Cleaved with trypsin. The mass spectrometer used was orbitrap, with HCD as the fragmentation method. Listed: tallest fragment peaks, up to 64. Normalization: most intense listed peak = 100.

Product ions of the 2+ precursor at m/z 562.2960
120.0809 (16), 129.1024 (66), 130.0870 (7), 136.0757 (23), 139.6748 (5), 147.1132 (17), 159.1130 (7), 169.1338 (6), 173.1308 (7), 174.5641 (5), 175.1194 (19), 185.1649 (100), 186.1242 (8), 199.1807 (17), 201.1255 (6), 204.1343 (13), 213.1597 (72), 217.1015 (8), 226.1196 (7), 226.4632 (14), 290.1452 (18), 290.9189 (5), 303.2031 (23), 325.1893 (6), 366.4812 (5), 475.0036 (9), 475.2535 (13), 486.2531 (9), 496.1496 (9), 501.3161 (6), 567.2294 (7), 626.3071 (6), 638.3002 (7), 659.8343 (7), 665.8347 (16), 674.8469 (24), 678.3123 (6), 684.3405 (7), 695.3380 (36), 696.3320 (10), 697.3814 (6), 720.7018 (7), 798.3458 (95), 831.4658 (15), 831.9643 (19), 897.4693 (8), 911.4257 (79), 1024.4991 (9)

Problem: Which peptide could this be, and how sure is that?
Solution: VLICGYGDVGK
Posterior probability: 0.99
Could also be: none close

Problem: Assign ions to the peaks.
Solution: 147.1132 y1; 204.1343 y2; 303.2031 y3; 475.2535 y5; 695.3380 y7; 798.3458 y8; 911.4257 y9; 213.1597 b2; 129.1024 y1-18; 130.0870 y1-17; 186.1242 y2-18; 678.3123 y7-17; 185.1649 a2; 217.1015 internal IC; 136.0757 imm(Y)

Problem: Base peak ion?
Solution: Ion: a2. m/z: 185.1649. Corresponds to the first 2 residues (VL), charge 1+, minus CO.

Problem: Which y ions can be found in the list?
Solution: y1, y2, y3, y5, y7, y8 and y9.

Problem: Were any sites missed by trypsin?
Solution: Zero.